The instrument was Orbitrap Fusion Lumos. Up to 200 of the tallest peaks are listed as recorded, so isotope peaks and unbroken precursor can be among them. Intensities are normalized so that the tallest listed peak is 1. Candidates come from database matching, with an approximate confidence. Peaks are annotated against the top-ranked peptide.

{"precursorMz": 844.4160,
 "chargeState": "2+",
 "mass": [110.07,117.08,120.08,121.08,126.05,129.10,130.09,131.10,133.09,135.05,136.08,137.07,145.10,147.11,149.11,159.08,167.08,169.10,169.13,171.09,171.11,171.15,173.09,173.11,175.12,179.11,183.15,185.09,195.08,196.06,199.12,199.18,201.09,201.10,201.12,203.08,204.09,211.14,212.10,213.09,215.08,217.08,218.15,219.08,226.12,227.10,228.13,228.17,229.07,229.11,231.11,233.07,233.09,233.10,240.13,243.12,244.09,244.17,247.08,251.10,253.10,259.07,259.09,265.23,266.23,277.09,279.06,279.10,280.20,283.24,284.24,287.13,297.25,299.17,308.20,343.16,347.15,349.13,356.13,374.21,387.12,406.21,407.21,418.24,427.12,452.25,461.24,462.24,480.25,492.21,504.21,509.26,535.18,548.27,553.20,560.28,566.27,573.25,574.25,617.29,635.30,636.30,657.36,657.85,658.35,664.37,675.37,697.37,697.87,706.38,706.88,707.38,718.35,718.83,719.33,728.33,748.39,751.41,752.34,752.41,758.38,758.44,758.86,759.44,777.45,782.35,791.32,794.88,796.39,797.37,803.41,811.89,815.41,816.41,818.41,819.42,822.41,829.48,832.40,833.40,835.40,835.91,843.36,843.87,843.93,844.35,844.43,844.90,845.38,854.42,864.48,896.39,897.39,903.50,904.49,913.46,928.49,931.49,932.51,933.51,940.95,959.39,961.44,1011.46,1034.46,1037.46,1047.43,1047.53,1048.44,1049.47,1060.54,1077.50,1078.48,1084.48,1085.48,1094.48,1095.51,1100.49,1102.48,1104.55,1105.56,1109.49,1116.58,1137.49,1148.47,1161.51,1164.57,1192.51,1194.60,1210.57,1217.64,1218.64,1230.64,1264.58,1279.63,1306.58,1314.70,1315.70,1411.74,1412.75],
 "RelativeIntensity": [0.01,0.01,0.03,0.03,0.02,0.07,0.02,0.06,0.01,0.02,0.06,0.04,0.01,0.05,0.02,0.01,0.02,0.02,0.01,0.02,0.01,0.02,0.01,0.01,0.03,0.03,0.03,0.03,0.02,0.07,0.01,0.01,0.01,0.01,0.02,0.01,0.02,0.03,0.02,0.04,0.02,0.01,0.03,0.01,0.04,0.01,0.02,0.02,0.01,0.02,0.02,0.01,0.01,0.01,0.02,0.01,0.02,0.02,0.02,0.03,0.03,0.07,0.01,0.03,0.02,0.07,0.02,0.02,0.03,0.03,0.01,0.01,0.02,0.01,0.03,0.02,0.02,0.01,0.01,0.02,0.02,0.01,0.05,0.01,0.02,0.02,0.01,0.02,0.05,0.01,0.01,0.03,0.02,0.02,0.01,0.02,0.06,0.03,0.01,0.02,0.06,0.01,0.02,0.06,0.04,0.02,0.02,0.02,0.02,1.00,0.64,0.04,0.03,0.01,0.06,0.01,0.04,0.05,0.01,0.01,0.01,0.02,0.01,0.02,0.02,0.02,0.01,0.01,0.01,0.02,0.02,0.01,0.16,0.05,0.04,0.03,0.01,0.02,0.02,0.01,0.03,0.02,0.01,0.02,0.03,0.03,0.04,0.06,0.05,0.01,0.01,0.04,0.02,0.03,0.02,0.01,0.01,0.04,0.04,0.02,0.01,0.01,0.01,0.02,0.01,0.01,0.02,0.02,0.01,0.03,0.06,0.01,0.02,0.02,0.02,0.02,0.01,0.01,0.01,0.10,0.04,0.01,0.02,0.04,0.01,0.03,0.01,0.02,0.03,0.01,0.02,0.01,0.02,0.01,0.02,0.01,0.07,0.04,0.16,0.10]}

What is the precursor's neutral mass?
1686.817 Da, i.e. (m/z − 1.00728) × 2.

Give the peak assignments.
ion	m/z
y1-H2O	129.10
y1-NH3	130.09
y1	147.11
internal LG	171.11
internal EA-CO	173.09
internal PL-CO	183.15
internal EA	201.09
y2-NH3	201.12
internal PL	211.14
b2-CH4SO	213.09
y2	218.15
internal NE	244.09
b2-H2O	259.07
b2	277.09
internal PPL	308.20
b3-H2O	356.13
y4	461.24
internal PPLGD	480.25
y5	548.27
y6-H2O	617.29
y6	635.30
y6 isotope	636.30
y13++	657.85
y13++ isotope	658.35
y14-H2O++	697.37
y14-H2O++ isotope	697.87
y14++	706.38
y14++ isotope	706.88
y14++ 2nd isotope	707.38
y7	748.39
y9	932.51
y9 isotope	933.51
y10	1047.53
y11	1104.55
y11 isotope	1105.56
y12	1217.64
y12 isotope	1218.64
y13	1314.70
y13 isotope	1315.70
y14	1411.74
y14 isotope	1412.75

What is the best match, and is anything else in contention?
1. EM[Oxidation]PPLGDLAISSNEAK: 99%

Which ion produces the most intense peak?
m/z 706.38 is y14++: the last 14 residues (PPLGDLAISSNEAK), charge 2+.

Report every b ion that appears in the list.
b2.